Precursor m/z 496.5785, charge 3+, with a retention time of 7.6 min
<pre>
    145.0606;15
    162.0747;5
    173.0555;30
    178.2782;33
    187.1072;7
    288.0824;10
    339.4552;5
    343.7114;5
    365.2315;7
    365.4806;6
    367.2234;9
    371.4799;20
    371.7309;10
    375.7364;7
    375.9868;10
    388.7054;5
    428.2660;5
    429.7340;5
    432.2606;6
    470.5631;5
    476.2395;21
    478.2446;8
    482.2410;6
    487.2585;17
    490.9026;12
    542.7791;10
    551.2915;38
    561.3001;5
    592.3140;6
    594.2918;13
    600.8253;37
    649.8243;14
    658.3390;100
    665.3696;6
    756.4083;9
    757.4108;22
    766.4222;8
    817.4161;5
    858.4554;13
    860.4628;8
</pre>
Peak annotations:
y3 +REK 432.2606
y4 +E 561.3001
y6 +QQ 817.4161
y7^2+ +R 487.2585
y8^2+ +Q 551.2915
y9^2+ +V 600.8253
y10^2+ +D 658.3390
b1 +[Carbamyl]-E 173.0555
b2 +D 288.0824
y8-NH3^2+ 542.7791
y9-NH3^2+ 592.3140
y10-NH3^2+ 649.8243
a1 145.0606
p-NH3^3+ 490.9026
Top hit: [Carbamyl]-EDVQRQQEREK
Match probability: 90%
Formula: C58H98N22O24 | Mass error: +0.8 ppm | Intensity explained: 54% | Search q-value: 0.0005

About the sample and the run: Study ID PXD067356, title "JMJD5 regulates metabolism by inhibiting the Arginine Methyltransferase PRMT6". The study's record names Homo sapiens and Mus musculus. Recorded for this sample: genotype: JMJD5 catalytically dead mutant. Peptides were generated by digestion with trypsin. Mass spectrometer: Orbitrap Fusion Lumos. Fragmentation method: HCD.